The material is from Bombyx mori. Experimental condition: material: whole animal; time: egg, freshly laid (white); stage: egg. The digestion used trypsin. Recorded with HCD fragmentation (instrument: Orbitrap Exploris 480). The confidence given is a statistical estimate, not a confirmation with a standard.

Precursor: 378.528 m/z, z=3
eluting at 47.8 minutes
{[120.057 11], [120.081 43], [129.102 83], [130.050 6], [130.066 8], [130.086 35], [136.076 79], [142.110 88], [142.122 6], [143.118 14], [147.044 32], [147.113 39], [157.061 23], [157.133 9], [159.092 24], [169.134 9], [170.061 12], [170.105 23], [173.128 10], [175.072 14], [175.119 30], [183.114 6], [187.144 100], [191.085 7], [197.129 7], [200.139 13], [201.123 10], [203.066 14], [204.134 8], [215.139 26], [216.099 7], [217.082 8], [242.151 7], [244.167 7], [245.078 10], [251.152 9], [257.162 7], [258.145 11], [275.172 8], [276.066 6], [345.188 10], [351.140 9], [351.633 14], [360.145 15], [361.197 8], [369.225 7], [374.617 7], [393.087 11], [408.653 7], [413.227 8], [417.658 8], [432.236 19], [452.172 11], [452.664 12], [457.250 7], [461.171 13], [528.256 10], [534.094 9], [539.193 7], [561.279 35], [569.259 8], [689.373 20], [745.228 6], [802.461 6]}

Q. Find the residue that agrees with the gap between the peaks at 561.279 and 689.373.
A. The interval measures 128.094 and matches lysine (K), residue mass 128.095.

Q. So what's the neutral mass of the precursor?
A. The m/z less the proton mass (1.00728), all multiplied by 3, is 1132.562 Da.

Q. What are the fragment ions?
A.
mz,ion
175.119,y1
361.197,y2
432.236,y3
561.279,y4
689.373,y5
345.188,y5^2
802.461,y6
203.066,b2
457.250,y7-H2O^2
175.072,a2
159.092,W immonium

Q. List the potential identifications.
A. {"SDELKEAWR": "90%"}

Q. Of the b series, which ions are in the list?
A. b2.

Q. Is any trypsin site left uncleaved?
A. 1 missed: after K5.

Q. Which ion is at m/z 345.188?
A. The peak at m/z 345.188 is y5^2: the last 5 residues (KEAWR), charge 2+.